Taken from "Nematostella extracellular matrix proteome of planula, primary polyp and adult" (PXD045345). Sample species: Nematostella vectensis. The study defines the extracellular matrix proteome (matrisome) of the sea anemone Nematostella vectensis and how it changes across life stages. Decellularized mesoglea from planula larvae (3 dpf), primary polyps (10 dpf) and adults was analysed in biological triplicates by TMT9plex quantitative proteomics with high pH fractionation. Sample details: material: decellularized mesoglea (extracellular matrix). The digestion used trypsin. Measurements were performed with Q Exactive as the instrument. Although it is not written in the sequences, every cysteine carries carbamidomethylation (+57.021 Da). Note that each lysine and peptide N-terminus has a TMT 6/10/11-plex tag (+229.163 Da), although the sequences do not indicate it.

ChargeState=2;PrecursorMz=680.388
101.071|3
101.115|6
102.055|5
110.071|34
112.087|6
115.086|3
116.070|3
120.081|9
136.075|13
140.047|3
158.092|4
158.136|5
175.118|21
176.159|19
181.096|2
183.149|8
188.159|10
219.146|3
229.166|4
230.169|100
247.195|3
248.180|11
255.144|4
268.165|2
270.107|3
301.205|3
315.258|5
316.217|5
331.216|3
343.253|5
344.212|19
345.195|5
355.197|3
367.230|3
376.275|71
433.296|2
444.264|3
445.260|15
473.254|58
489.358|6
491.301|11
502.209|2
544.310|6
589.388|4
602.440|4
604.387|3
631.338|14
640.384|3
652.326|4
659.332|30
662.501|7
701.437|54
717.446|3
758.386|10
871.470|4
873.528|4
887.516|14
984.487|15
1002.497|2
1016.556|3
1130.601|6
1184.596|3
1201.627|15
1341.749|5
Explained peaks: y1 at 376.275; y2 at 491.301; y3 at 604.387; y4 at 701.437; y5 at 887.516; y5^2+ at 444.264; y6 at 1016.556; b1 at 344.212; b2 at 473.254; b3 at 659.332; b6 at 984.487; a1 at 316.217; a2 at 445.260; a3 at 631.338; E immonium at 102.055; intact tag at 230.169
Likeliest peptide: NEWPLDK
Probability correct: 0.99
Other possibilities: none in contention
Molecular formula: C57[13C]8H100N12[15N]2O17 | Bond coverage: 6 of 6 | Protein match: AAA+ ATPase domain-containing protein (NEMVEDRAFT_v1g159788, A7RKK0) | Residues: 4352-4358 | Taxon: Nematostella vectensis | Neutral mass: 1358.761 Da | Stretches of unproven order: none